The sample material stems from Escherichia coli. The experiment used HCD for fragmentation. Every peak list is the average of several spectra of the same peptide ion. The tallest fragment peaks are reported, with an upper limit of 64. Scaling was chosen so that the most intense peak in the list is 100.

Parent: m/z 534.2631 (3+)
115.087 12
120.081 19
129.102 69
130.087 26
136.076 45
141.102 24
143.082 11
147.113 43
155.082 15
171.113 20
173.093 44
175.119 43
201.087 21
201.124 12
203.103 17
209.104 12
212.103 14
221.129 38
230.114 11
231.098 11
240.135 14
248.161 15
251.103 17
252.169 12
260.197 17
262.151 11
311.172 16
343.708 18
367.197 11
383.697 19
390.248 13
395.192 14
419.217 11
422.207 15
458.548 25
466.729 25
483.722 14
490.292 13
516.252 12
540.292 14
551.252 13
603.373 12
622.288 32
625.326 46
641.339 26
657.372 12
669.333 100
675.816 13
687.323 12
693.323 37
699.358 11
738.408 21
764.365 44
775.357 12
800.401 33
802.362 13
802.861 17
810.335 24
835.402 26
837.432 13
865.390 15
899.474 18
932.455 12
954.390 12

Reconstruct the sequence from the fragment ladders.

Precursor m/z 534.2631, charge 3+, neutral mass 1599.767 Da.

y ladder (C-terminus first), start = water + proton (19.018):
y1 147.113: +128.095 = K
y2 248.161: +101.048 = T
y? 422.207: +174.046 = a gap that could be A + C, or S + S
y? 551.252: +129.045 = E
y? 622.288: +71.036 = A
y? 693.323: +71.035 = A
y? 764.365: +71.042 = A
y? 835.402: +71.037 = A
y? 932.455: +97.053 = P
Between the last y ion and the whole peptide (MH+): 668.32 = a gap (residues unknown)

For the b series, read from the N-terminus and start from a proton (1.007):
b? 540.292: +539.285 = a gap (residues unknown)
b? 669.333: +129.041 = E
b? 837.432: +168.099 = a gap that could be A + P

Combined: [gap 539.285]EPAAAAE[gap 174.046]TK. These steps give only the mass of each gap.

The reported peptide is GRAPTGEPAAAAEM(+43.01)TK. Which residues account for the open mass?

GRAPTG weighs 539.282, for the gap of 539.285.
M(+43.01) weighs 174.046, for the gap of 174.046.
Its calculated mass is 1599.768 Da, and the precursor gives 1599.767.

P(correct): 99%
Fragment annotation: y1-H2O (129.102), y1-NH3 (130.087), y1 (147.113), int PAA (240.135), y2 (248.161), int PAAA (311.172), b8++ (383.697), b9++ (419.217), y3 (422.207), y9++ (466.729), b6 (540.292), y4 (551.252), y5 (622.288), a7 (641.339), b7 (669.333), y6 (693.323), y7 (764.365), y8 (835.402), b9 (837.432), y9 (932.455)